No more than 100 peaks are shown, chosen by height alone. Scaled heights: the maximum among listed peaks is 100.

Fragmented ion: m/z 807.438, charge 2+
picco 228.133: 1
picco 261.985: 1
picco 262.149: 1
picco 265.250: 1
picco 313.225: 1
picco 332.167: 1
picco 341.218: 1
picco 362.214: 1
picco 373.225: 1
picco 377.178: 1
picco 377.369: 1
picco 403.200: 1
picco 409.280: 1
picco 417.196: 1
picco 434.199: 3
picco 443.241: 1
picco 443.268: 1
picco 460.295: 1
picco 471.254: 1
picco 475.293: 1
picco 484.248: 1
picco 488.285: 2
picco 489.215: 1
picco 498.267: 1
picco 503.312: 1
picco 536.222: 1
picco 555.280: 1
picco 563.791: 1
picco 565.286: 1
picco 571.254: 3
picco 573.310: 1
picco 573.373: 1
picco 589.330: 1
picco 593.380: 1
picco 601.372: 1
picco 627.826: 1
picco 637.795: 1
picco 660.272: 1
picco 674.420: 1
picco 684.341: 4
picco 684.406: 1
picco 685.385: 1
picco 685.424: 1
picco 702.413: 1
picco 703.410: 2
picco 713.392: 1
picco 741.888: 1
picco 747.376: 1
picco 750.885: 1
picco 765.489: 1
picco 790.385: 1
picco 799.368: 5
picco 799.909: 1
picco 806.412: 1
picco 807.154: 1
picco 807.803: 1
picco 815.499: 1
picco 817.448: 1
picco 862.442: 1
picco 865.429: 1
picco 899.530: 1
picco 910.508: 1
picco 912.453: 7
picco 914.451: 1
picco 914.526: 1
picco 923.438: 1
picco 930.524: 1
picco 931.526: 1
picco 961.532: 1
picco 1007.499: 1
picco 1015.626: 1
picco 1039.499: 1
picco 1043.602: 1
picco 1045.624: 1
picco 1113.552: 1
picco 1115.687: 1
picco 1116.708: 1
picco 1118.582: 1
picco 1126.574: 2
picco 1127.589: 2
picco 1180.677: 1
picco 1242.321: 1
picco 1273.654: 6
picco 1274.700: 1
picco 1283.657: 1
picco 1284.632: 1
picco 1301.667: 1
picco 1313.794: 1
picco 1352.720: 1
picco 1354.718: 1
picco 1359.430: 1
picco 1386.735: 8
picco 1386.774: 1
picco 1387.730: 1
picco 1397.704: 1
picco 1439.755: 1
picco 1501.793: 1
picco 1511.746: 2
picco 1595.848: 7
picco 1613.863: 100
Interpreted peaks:
precursor	1613.863
y11	1386.735
y8	912.453
y10	1273.654
y7	799.368
y6	684.341
y5	571.254
y4	434.199
y9	1126.574
b4	488.285
y12 2+	750.885
int(LFK(+86.04))	475.293
b3	341.218
y2	262.149
b9	1180.677
y9 2+	563.791
a5	674.420
y3	377.178
b5	702.413
b5-H2O	684.406
y11 iso1	1387.730
b5-NH3	685.385
b6	815.499
b7	930.524
y12-H2O 2+	741.888
int(NLFK(+86.04))	589.330
b2	228.133
b4-NH3	471.254
a3	313.225
y9-NH3 2+	555.280
b12	1439.755
b11	1352.720
b8	1043.602
Suggested sequence: LNLFK(+86.04)LDLHGDSR (90%)
Modifications: hydroxyisobutyrylation on K5 | Molecular formula: C72H116N20O22 | Calculated mass: 1612.8573 Da | Bond coverage: 12 of 12 | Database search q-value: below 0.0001 | Protein match: Carboxylesterase 1E (Ces1e, Q64176) | Position in protein: 301-313 | Taxon: Mus musculus | Neutral mass: 1612.861 Da | Stretches of unproven order: none

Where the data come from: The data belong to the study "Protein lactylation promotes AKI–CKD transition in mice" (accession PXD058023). The sample material stems from Mus musculus. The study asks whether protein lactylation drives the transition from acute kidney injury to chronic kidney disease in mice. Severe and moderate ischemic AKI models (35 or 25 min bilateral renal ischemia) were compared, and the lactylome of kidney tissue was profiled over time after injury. Experimental condition: material: kidney. The digestion used trypsin. The instrument used was timsTOF Pro. Where isotope peaks gave a fragment's charge, it was converted to its singly charged m/z.